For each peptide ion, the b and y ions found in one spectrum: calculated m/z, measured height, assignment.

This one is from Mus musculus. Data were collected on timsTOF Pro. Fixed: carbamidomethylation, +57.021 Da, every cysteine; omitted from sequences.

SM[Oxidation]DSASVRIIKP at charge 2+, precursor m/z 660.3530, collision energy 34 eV
* 812.54 -> 10000 y7,
* 883.57 -> 6348 y8,
* 963.46 -> 7300 b9,
* 1076.54 -> 9521 b10,
* 1085.63 -> 6191 y10

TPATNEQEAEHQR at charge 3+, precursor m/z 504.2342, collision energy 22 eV
* 440.24 -> 3191 y3,
* 485.24 -> 2128 b5,
* 569.28 -> 2288 y4,
* 570.76 -> 3669 y9^2,
* 614.28 -> 2500 b6,
* 621.28 -> 3882 y10^2,
* 640.32 -> 3831 y5,
* 656.80 -> 10000 y11^2,
* 705.32 -> 5747 y12^2,
* 769.36 -> 2554 y6,
* 871.38 -> 2340 b8,
* 897.42 -> 2766 y7,
* 1026.46 -> 2181 y8

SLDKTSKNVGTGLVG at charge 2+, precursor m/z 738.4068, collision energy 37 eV
* 444.25 -> 6953 b4,
* 503.28 -> 4666 y6,
* 545.29 -> 2190 b5,
* 602.35 -> 2190 y7,
* 632.32 -> 2000 b6,
* 716.39 -> 5713 y8,
* 760.42 -> 6382 b7,
* 844.49 -> 10000 y9,
* 931.52 -> 4761 y10,
* 973.53 -> 2380 b9,
* 1032.57 -> 6953 y11

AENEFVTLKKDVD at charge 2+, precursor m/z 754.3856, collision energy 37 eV
* 315.13 -> 6973 b3,
* 444.17 -> 8813 b4,
* 476.24 -> 8945 y4,
* 591.24 -> 7104 b5,
* 604.33 -> 10000 y5,
* 690.31 -> 8159 b6,
* 818.46 -> 4736 y7,
* 904.44 -> 2896 b8,
* 917.53 -> 7896 y8,
* 1064.60 -> 8027 y9

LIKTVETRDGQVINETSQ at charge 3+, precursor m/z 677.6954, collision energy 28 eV
* 335.16 -> 2444 y3,
* 355.27 -> 3296 b3,
* 456.32 -> 1963 b4,
* 464.20 -> 2111 y4,
* 555.39 -> 1815 b5,
* 557.32 -> 2742 b10^2,
* 578.24 -> 3186 y5,
* 621.35 -> 4666 b11^2,
* 670.88 -> 4519 b12^2,
* 684.43 -> 2444 b6,
* 691.33 -> 2407 y6,
* 727.42 -> 6147 b13^2,
* 784.44 -> 7368 b14^2,
* 785.48 -> 1926 b7,
* 790.39 -> 3223 y7,
* 848.97 -> 10000 b15^2,
* 899.49 -> 7925 b16^2,
* 902.96 -> 2703 y16^2,
* 918.45 -> 333 y8,
* 943.00 -> 7891 b17^2,
* 1090.50 -> 852 y10

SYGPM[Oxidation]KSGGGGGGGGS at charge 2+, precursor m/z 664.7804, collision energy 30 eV
* 308.12 -> 3689 b3,
* 334.14 -> 4753 y5,
* 448.18 -> 4917 y7,
* 505.20 -> 4673 y8,
* 552.21 -> 7871 b5,
* 562.22 -> 5820 y9,
* 649.25 -> 901 y10,
* 680.31 -> 10000 b6,
* 767.34 -> 4016 b7,
* 777.35 -> 2952 y11,
* 824.36 -> 1639 b8,
* 881.38 -> 4180 b9,
* 995.43 -> 3525 b11,
* 1021.44 -> 3770 y13,
* 1052.45 -> 5493 b12,
* 1078.46 -> 2869 y14

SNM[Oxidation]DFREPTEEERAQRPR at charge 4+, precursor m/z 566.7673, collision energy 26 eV
* 392.24 -> 5659 y6^2,
* 448.68 -> 6318 b7^2,
* 585.80 -> 10000 y9^2,
* 612.25 -> 3396 b10^2,
* 636.33 -> 5093 y10^2,
* 684.85 -> 5283 y11^2,
* 749.37 -> 8491 y12^2,
* 896.36 -> 6699 b7